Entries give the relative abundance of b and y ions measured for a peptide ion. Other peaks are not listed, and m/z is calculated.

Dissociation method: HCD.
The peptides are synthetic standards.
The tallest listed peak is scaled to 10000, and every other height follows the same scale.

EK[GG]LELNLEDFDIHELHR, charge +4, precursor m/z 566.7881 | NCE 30
mass 591.29; y 10000; annotation y9²⁺
mass 655.81; y 7798; annotation y10²⁺
mass 691.36; y 3999; annotation y5
mass 712.35; y 3899; annotation y11²⁺
mass 533.78; y 3101; annotation y8²⁺
mass 554.30; y 2400; annotation y4
mass 841.44; y 2200; annotation b6
mass 402.73; y 2100; annotation y6²⁺
mass 346.19; y 1500; annotation y5²⁺
mass 175.12; y 1400; annotation y1
mass 460.24; y 1400; annotation y7²⁺
mass 425.26; y 1200; annotation y3
mass 769.37; y 1200; annotation y12²⁺
mass 614.31; y 1100; annotation b4
mass 727.40; y 1100; annotation b5
mass 919.47; y 1100; annotation y7
mass 312.18; y 1000; annotation y2
mass 804.45; y 900; annotation y6
mass 372.19; y 800; annotation b2
mass 485.27; y 700; annotation b3
mass 954.53; y 400; annotation b7
mass 421.22; y 300; annotation b6²⁺
mass 475.24; y 300; annotation y11³⁺
mass 1066.54; y 300; annotation y8
mass 1181.57; y 300; annotation y9
mass 1310.61; y 200; annotation y10
mass 356.19; y 100; annotation y8³⁺

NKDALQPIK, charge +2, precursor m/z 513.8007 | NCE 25
mass 784.46; y 10000; annotation y7
mass 357.25; y 3914; annotation y3
mass 456.78; y 2610; annotation y8²⁺
mass 669.43; y 2610; annotation y6
mass 147.11; y 2174; annotation y1
mass 243.15; y 2174; annotation b2
mass 670.35; y 2174; annotation b6
mass 358.17; y 1305; annotation b3
mass 880.49; y 1305; annotation b8
mass 542.29; y 870; annotation b5
mass 598.39; y 870; annotation y5
mass 384.21; y 435; annotation b7²⁺
mass 429.21; y 435; annotation b4
mass 485.31; y 435; annotation y4

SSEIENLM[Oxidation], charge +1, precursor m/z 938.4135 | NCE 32
mass 166.05; y 10000; annotation y1
mass 304.11; y 8926; annotation b3
mass 279.14; y 7310; annotation y2
mass 417.20; y 3979; annotation b4
mass 773.37; y 3333; annotation b7
mass 393.18; y 3225; annotation y3
mass 546.24; y 2366; annotation b5
mass 660.28; y 1936; annotation b6
mass 175.07; y 1290; annotation b2
mass 522.22; y 1075; annotation y4

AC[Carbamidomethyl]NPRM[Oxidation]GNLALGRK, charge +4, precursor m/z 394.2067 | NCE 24
mass 473.32; y 10000; annotation y4
mass 448.25; y 8501; annotation y12³⁺
mass 501.59; y 7100; annotation y13³⁺
mass 544.36; y 3899; annotation y5
mass 614.85; y 3899; annotation y11²⁺
mass 360.24; y 3799; annotation y3
mass 459.19; y 3201; annotation b8²⁺
mass 410.24; y 3101; annotation y11³⁺
mass 232.08; y 2900; annotation b2
mass 515.73; y 2600; annotation b9²⁺
mass 237.16; y 1300; annotation y4²⁺
mass 657.44; y 900; annotation y6
mass 272.68; y 800; annotation y5²⁺
mass 300.14; y 800; annotation b5²⁺
mass 671.87; y 800; annotation y12²⁺
mass 551.25; y 700; annotation b10²⁺
mass 147.11; y 600; annotation y1
mass 329.22; y 500; annotation y6²⁺
mass 488.27; y 500; annotation y9²⁺
mass 346.12; y 400; annotation b3

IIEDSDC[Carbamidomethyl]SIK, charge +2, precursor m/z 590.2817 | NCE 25
mass 953.39; y 10000; annotation y8
mass 227.18; y 3899; annotation b2
mass 824.35; y 2000; annotation y7
mass 1066.47; y 1100; annotation y9
mass 533.74; y 700; annotation y9²⁺
mass 709.32; y 700; annotation y6
mass 356.22; y 400; annotation b3
mass 507.26; y 300; annotation y4
mass 147.11; y 200; annotation y1
mass 622.29; y 200; annotation y5
mass 347.23; y 100; annotation y3
mass 471.24; y 100; annotation b4
mass 477.20; y 100; annotation y8²⁺

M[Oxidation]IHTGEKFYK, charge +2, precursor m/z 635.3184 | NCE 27
mass 505.26; y 10000; annotation y8²⁺
mass 1009.51; y 9502; annotation y8
mass 872.45; y 8901; annotation y7
mass 147.11; y 5400; annotation y1
mass 310.18; y 5200; annotation y2
mass 398.19; y 4700; annotation b3
mass 562.27; y 4099; annotation b9²⁺
mass 261.13; y 3601; annotation b2
mass 771.40; y 3601; annotation y6
mass 1123.52; y 2900; annotation b9
mass 457.24; y 2700; annotation y3
mass 960.46; y 2700; annotation b8
mass 685.30; y 2300; annotation b6
mass 813.39; y 1899; annotation b7
mass 585.34; y 1801; annotation y4
mass 499.23; y 1500; annotation b4
mass 561.80; y 1500; annotation y9²⁺

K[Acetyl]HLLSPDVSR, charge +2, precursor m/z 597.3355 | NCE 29
mass 308.17; y 10000; annotation b2
mass 886.50; y 9800; annotation y8
mass 773.42; y 6802; annotation y7
mass 512.28; y 4299; annotation y9²⁺
mass 421.26; y 4099; annotation b3
mass 660.33; y 3899; annotation y6
mass 361.22; y 2000; annotation y3
mass 573.30; y 2000; annotation y5
mass 534.34; y 1500; annotation b4
mass 621.37; y 1000; annotation b5
mass 175.12; y 400; annotation y1
mass 833.45; y 300; annotation b7
mass 932.52; y 300; annotation b8
mass 1023.56; y 300; annotation y9

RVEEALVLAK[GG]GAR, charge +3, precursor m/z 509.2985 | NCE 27
mass 698.38; y 10000; annotation b6
mass 616.35; y 8398; annotation y5
mass 729.44; y 7998; annotation y6
mass 797.45; y 7798; annotation b7
mass 585.30; y 4500; annotation b5
mass 545.32; y 3701; annotation y4
mass 365.22; y 3401; annotation y6²⁺
mass 303.18; y 2900; annotation y3
mass 828.51; y 1899; annotation y7
mass 308.68; y 1400; annotation y5²⁺
mass 399.23; y 1400; annotation b7²⁺
mass 910.54; y 1400; annotation b8
mass 414.76; y 1000; annotation y7²⁺
mass 349.70; y 800; annotation b6²⁺
mass 455.77; y 600; annotation b8²⁺
mass 514.26; y 600; annotation b4
mass 981.57; y 600; annotation b9
mass 175.12; y 400; annotation y1
mass 246.16; y 300; annotation y2
mass 273.16; y 300; annotation y4²⁺
mass 293.15; y 300; annotation b5²⁺
mass 612.36; y 200; annotation b10²⁺
mass 385.22; y 100; annotation b3
mass 491.29; y 100; annotation b9²⁺
mass 941.59; y 100; annotation y8

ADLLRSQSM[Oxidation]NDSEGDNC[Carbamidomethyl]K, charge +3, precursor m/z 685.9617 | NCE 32
mass 809.31; y 10000; annotation y7
mass 593.23; y 9800; annotation y5
mass 784.43; y 5698; annotation b7
mass 722.28; y 4900; annotation y6
mass 300.16; y 4299; annotation b3
mass 1038.38; y 3999; annotation y9
mass 924.34; y 3899; annotation y8
mass 878.86; y 3701; annotation y15²⁺
mass 421.19; y 3401; annotation y3
mass 569.34; y 3401; annotation b5
mass 871.46; y 3301; annotation b8
mass 187.07; y 2900; annotation b2
mass 935.41; y 2800; annotation y16²⁺
mass 822.32; y 2600; annotation y14²⁺
mass 307.14; y 2400; annotation y2
mass 1018.50; y 2200; annotation b9
mass 656.37; y 1300; annotation b6
mass 536.21; y 1200; annotation y4
mass 992.92; y 1000; annotation y17²⁺
mass 147.11; y 900; annotation y1
mass 436.24; y 800; annotation b8²⁺
mass 624.29; y 800; annotation b11²⁺
mass 1132.54; y 600; annotation b10
mass 413.24; y 300; annotation b4
mass 509.75; y 300; annotation b9²⁺
mass 392.72; y 200; annotation b7²⁺
mass 405.16; y 200; annotation y7²⁺
mass 667.80; y 200; annotation b12²⁺
mass 1185.41; y 200; annotation y10
mass 1247.57; y 200; annotation b11

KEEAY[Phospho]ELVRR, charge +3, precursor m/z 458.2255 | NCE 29
mass 458.22; y 10000; annotation b4
mass 622.79; y 7598; annotation y9²⁺
mass 558.27; y 3401; annotation y8²⁺
mass 493.74; y 1801; annotation y7²⁺
mass 175.12; y 1000; annotation y1
mass 272.19; y 800; annotation y4²⁺
mass 215.65; y 400; annotation y3²⁺
mass 336.71; y 300; annotation y5²⁺
mass 430.29; y 300; annotation y3
mass 830.30; y 300; annotation b6
mass 166.11; y 200; annotation y2²⁺
mass 258.14; y 200; annotation b2
mass 331.22; y 200; annotation y2
mass 599.78; y 200; annotation b9²⁺
mass 915.44; y 200; annotation y6
mass 986.48; y 200; annotation y7
mass 543.37; y 100; annotation y4
mass 701.25; y 100; annotation b5
mass 943.38; y 100; annotation b7

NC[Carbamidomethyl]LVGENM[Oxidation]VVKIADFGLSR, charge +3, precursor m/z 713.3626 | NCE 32
mass 275.08; y 10000; annotation b2
mass 826.43; y 8799; annotation y15²⁺
mass 875.96; y 6001; annotation y16²⁺
mass 388.16; y 5898; annotation b3
mass 579.32; y 5898; annotation y5
mass 1006.57; y 5000; annotation y9
mass 765.39; y 4500; annotation y7
mass 878.47; y 4399; annotation y8
mass 1105.64; y 4099; annotation y10
mass 932.50; y 2800; annotation y17²⁺
mass 1204.70; y 1600; annotation y11
mass 694.35; y 1500; annotation y6
mass 733.40; y 1100; annotation y13²⁺
mass 797.92; y 1000; annotation y14²⁺
mass 175.12; y 900; annotation y1
mass 487.23; y 700; annotation b4
mass 432.26; y 500; annotation y4
mass 503.79; y 500; annotation y9²⁺
mass 676.37; y 400; annotation y12²⁺
mass 553.32; y 300; annotation y10²⁺
mass 1012.52; y 300; annotation y18²⁺

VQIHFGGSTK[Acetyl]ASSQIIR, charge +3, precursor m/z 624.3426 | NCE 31
mass 774.45; y 10000; annotation y7
mass 703.41; y 8398; annotation y6
mass 616.38; y 3701; annotation y5
mass 175.12; y 2300; annotation y1
mass 478.28; y 1500; annotation b4
mass 927.47; y 1300; annotation b9
mass 228.13; y 1200; annotation b2
mass 529.35; y 700; annotation y4
mass 401.29; y 600; annotation y3
mass 625.35; y 600; annotation b5
mass 739.39; y 600; annotation b7
mass 826.42; y 600; annotation b8
mass 288.20; y 500; annotation y2
mass 341.22; y 500; annotation b3
mass 1168.61; y 500; annotation b11
mass 549.29; y 400; annotation b10²⁺

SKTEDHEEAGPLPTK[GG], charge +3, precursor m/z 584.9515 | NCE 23
mass 647.80; y 10000; annotation b12²⁺
mass 459.26; y 6802; annotation y3
mass 261.16; y 3101; annotation y1
mass 746.85; y 2900; annotation b14²⁺
mass 769.36; y 2300; annotation y13²⁺
mass 591.26; y 2100; annotation b11²⁺
mass 542.73; y 1200; annotation b10²⁺
mass 216.13; y 1000; annotation b2
mass 514.22; y 1000; annotation b9²⁺
mass 478.70; y 800; annotation b8²⁺
mass 696.33; y 800; annotation b13²⁺
mass 362.20; y 700; annotation y2
mass 414.18; y 600; annotation b7²⁺
mass 726.41; y 500; annotation y6
mass 669.39; y 400; annotation y5
mass 797.45; y 400; annotation y7
mass 1084.45; y 400; annotation b10
mass 654.31; y 300; annotation y11²⁺
mass 1294.59; y 300; annotation b12
mass 335.20; y 200; annotation y5²⁺
mass 349.66; y 200; annotation b6²⁺
mass 528.27; y 200; annotation y9²⁺
mass 561.25; y 200; annotation b5
mass 596.80; y 200; annotation y10²⁺
mass 698.31; y 200; annotation b6
mass 718.84; y 200; annotation y12²⁺
mass 926.49; y 200; annotation y8
mass 1027.43; y 200; annotation b9
mass 230.13; y 100; annotation y3²⁺
mass 317.18; y 100; annotation b3
mass 446.22; y 100; annotation b4
mass 572.34; y 100; annotation y4

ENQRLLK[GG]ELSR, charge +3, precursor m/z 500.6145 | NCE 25
mass 504.28; y 10000; annotation y4
mass 746.42; y 5801; annotation y5
mass 628.88; y 5601; annotation y9²⁺
mass 373.71; y 3899; annotation y5²⁺
mass 375.24; y 3899; annotation y3
mass 564.85; y 2800; annotation y8²⁺
mass 262.15; y 2300; annotation y2
mass 685.90; y 2200; annotation y10²⁺
mass 754.42; y 2000; annotation b6
mass 430.25; y 1700; annotation y6²⁺
mass 859.50; y 1400; annotation y6
mass 498.78; y 1200; annotation b7²⁺
mass 175.12; y 1000; annotation y1
mass 641.34; y 800; annotation b5
mass 563.30; y 600; annotation b8²⁺
mass 244.09; y 500; annotation b2
mass 486.80; y 500; annotation y7²⁺
mass 321.17; y 300; annotation b5²⁺
mass 377.71; y 300; annotation b6²⁺
mass 528.25; y 300; annotation b4
mass 972.58; y 300; annotation y7
mass 619.85; y 200; annotation b9²⁺